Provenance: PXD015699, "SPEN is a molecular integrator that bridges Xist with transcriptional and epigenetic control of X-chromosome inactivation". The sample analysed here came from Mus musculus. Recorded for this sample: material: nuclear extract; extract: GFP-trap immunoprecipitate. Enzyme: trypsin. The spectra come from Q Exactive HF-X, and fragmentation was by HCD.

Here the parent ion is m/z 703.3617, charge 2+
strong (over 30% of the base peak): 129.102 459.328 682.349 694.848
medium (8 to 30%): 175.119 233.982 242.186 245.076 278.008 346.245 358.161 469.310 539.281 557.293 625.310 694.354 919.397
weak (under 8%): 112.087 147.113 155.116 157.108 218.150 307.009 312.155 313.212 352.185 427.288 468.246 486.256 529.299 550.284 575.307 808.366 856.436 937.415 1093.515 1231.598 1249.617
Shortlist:
- RRREEEMMIR, probability 99%
Modifications: none
Formula: C55H100N22O17S2
Monoisotopic mass: 1404.7078 Da
Precursor error: +0.7 ppm
Cleavages seen: 6 of 9
Source protein: Splicing factor, proline- and glutamine-rich (Sfpq, Q8VIJ6)
Species: Mus musculus
Fragment assignments: 112.09 immonium R-17; 157.11 y1-18; 175.12 y1; 313.21 b2; 469.31 b3; 550.28 y4; 625.31 y9^2+; 694.35 precursor-18^2+; 694.85 precursor-17^2+; 808.37 y6; 856.44 b6; 919.40 y7-18; 937.42 y7; 1093.52 y8; 1231.60 b9; 1249.62 y9